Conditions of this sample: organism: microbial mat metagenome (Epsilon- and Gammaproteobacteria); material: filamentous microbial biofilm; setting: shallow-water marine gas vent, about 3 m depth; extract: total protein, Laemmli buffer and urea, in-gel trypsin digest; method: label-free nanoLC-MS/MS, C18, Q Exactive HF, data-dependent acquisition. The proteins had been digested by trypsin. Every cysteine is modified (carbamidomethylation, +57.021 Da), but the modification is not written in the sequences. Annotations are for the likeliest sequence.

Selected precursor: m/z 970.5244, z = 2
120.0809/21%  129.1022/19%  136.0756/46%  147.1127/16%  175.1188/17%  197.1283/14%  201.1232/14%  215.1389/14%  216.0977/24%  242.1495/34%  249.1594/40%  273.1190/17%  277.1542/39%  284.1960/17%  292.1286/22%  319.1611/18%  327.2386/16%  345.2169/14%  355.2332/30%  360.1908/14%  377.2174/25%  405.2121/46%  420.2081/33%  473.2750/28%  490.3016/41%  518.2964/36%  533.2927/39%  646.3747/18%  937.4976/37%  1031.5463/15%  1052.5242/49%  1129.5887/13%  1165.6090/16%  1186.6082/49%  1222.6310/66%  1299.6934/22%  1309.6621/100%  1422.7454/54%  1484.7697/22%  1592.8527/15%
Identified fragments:
y13	1309.6621
y12	1222.6310
y14	1422.7454
y10	1052.5242
Imm-Y	136.0756
b4	405.2121
a5	490.3016
a2	249.1594
b2	277.1542
y5	533.2927
b5	518.2964
int(AGL)	242.1495
y4	420.2081
int(AGLL)	355.2332
a4	377.2174
int(YAG)	292.1286
Imm-F	120.0809
y1-H2O	129.1022
y3	319.1611
int(GLL)	284.1960
y11	1165.6090
y1	147.1127
y16	1592.8527
int(LT-H2O)	197.1283
int(LT)	215.1389
int(LS)	201.1232
Candidates:
1. LYAGLLSGIEGSFVLTGDK (99%)
Modified residues: none | Precursor mass error: +2.1 ppm | Bond coverage: 12 of 18 | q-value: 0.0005 | Residues whose order the peaks leave open: L1-Y2, E10-V14, G17-D18